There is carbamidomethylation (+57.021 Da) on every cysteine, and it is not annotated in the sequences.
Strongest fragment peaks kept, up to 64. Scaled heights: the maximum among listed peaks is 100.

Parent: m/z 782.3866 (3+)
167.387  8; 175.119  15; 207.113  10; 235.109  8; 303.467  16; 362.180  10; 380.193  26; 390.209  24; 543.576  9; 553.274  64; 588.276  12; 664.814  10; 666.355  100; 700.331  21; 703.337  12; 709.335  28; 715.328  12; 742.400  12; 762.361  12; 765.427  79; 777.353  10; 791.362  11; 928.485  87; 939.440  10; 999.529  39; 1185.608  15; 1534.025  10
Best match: ELHWHKEAEWAYVIYGSAR [99%]
Mods: none; Chemical formula: C110H153N29O29; Monoisotopic mass: 2344.1389 Da; Mass error: -0.4 ppm; Matched intensity: 82%; Source protein: Oxalate decarboxylase (BATR1942_14555, A0ABN3ZFJ5); Position in protein: 93-111; Neutral mass: 2344.138 Da; Residues the ladder does not order: E1-H3, W4-H5, K6-E9, G16-A18
Fragment annotation:
167.387  8 (n/a); 175.119  15 (y1); 207.113  10 (AY-CO internal); 235.109  8 (AY internal); 303.467  16 (n/a); 362.180  10 (b3-H2O); 380.193  26 (b3); 390.209  24 (y4); 543.576  9 (n/a); 553.274  64 (y5); 588.276  12 (n/a); 664.814  10 (b10-H2O++); 666.355  100 (y6); 700.331  21 (b11-H2O++); 703.337  12 (b5); 709.335  28 (b11++); 715.328  12 (n/a); 742.400  12 (n/a); 762.361  12 (n/a); 765.427  79 (y7); 777.353  10 (n/a); 791.362  11 (n/a); 928.485  87 (y8); 939.440  10 (n/a); 999.529  39 (y9); 1185.608  15 (y10); 1534.025  10 (n/a)

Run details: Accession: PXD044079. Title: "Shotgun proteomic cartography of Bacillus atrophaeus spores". Species of origin: Bacillus atrophaeus ATCC 9372. Sample conditions: strain: ATCC 9372; material: spores; extract: SDS-PAGE single band, trypsin digest. Peptides were produced with trypsin as the protease. Run on Q Exactive HF.